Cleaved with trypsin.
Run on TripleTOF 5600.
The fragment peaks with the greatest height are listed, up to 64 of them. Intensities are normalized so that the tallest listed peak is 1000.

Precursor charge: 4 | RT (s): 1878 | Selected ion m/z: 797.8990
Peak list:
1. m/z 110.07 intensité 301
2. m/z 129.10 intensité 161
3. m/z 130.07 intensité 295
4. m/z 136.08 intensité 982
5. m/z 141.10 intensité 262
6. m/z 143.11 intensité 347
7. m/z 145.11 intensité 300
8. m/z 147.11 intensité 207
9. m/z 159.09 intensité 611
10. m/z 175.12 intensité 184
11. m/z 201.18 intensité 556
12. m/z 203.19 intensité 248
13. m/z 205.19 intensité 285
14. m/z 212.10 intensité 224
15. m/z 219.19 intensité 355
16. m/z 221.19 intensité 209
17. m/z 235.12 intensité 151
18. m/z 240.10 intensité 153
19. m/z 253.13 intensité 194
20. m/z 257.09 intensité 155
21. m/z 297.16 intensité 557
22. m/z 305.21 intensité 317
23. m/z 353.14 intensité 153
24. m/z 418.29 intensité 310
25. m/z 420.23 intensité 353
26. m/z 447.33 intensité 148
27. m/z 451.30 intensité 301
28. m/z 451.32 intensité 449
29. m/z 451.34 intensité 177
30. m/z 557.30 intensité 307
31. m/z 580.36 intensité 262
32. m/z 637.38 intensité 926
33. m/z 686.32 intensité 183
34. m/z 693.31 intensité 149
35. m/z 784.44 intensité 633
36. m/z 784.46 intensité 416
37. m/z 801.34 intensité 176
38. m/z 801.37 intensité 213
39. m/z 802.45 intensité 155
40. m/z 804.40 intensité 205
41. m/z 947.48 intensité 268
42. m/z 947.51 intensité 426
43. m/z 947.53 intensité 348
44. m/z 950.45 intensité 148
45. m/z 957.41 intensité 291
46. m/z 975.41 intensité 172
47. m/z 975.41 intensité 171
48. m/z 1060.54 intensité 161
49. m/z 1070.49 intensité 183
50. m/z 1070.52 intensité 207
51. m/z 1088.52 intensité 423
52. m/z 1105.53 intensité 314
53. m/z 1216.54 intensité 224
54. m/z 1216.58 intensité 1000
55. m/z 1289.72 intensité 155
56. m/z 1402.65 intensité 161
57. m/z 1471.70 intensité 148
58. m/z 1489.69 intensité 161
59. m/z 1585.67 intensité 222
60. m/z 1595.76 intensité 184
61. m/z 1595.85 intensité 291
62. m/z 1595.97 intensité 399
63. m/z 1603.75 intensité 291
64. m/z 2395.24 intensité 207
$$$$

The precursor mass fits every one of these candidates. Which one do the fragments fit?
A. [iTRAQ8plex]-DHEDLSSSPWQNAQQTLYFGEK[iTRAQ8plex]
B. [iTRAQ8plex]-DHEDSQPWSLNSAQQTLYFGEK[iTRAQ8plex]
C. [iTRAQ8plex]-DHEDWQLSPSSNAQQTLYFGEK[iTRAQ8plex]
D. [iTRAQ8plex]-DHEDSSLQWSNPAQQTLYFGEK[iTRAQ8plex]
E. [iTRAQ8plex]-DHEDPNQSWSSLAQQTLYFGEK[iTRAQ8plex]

D fits best.

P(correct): 99%
Interpreted peaks: 110.07 immonium H | 136.08 immonium Y | 159.09 immonium W | 212.10 int. NP | 297.16 int. PAQ | 305.21 whole tag | 420.23 b1 | 451.32 y1 | 557.30 b2 | 580.36 y2 | 637.38 y3 | 693.31 b9-NH3 2+ | 784.44 y11-H2O 2+ | 784.46 y4 | 801.37 b4 | 947.51 y5 | 950.45 b14 2+ | 957.41 b6-H2O | 1070.52 b7-H2O | 1088.52 b7 | 1216.58 b8 | 1289.72 y8 | 1402.65 b9 | 1471.70 b10-H2O | 1489.69 b10 | 1603.75 b11